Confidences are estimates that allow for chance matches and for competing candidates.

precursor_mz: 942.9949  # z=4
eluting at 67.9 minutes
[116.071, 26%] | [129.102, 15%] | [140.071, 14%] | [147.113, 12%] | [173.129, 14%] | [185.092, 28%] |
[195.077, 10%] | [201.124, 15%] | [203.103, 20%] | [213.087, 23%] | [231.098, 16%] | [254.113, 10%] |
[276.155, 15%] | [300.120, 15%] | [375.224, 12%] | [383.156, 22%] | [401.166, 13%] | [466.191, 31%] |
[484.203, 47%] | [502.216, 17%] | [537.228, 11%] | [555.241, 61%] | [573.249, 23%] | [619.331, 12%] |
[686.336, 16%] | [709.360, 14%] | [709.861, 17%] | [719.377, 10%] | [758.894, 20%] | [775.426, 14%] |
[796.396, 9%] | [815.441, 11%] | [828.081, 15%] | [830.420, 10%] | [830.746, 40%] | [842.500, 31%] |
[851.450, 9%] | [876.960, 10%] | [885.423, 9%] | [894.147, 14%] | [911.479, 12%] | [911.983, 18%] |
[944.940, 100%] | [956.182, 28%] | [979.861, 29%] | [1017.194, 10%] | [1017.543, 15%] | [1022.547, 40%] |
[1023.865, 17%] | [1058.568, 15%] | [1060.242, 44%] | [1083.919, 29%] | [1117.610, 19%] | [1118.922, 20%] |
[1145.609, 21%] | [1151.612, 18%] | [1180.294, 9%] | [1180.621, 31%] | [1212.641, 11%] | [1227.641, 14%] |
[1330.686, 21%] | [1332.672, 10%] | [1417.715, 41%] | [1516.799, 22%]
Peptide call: ETSTTALQASVARPELEVNAAIVSGQSSEPKEIVEK
ID confidence: confident, 99%
Theoretical neutral mass: 3767.9429 Da; Bonds covered: 18 of 35; Source protein: Nuclear receptor coactivator 6 (NCOA6, Q14686); Stretches of unproven order: E1-T2, S3-T4, S10-V11, A12-A21, G25-Q26, S28-E29, P30-I33
Matched peaks: 1060.242 -> y30^3, 1417.715 -> y13, 1022.547 -> y29^3, 842.500 -> y7, 1180.621 -> y34^3 iso1, 979.861 -> y28^3, 1083.919 -> y31^3, 956.182 -> y27^3, 213.087 -> b2-H2O, 573.249 -> b6-H2O, 1516.799 -> y14, 1145.609 -> y10, 1330.686 -> y12, 203.103 -> a2, 758.894 -> y14^2, 1117.610 -> y32^3, 709.861 -> y13^2 iso1, 502.216 -> b5-H2O, 231.098 -> b2, 686.336 -> b7-H2O, 129.102 -> y1-H2O, 276.155 -> y2, 300.120 -> b3-H2O, 1058.568 -> y9, 894.147 -> y25^3, 709.360 -> y13^2, 401.166 -> b4-H2O, 147.113 -> y1, 375.224 -> y3, 815.441 -> y15^2, 1180.294 -> y34^3, 885.423 -> b9-H2O

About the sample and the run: Organism(s): Homo sapiens. The protease here was trypsin. Method used for fragmentation: HCD.